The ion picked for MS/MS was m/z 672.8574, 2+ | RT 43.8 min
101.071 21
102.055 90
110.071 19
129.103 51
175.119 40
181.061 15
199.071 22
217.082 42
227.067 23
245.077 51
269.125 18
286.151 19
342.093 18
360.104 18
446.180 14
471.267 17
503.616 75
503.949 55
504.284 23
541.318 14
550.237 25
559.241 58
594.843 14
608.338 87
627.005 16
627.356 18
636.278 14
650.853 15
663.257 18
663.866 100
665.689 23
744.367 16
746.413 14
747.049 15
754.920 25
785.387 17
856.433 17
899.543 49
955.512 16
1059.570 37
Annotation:
ion	m/z
Q immonium	101.071
a1	102.055
y1	175.119
b2-17	269.125
b2	286.151
b3	446.180
y4-18	471.267
y10^2	608.338
b7	856.433
y8	899.543
b8	955.512
y9	1059.570
First choice: ERC(+57.02)PLTVVQSR
How sure: very high, 99%
Modified residues: carbamidomethylation on C3 | Formula: C55H97N19O18S | Monoisotopic mass: 1343.6980 Da | Error: +1.7 ppm | Matched intensity: 34% | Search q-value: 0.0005 | Observed mass: 1343.700 Da

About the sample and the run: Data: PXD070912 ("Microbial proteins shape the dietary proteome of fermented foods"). Recorded for this sample: material: tempeh; extract: SDS lysate, S-Trap tryptic peptides. Protease for the digest: trypsin. MS2 spectra: HCD, acquired on Orbitrap Exploris 480.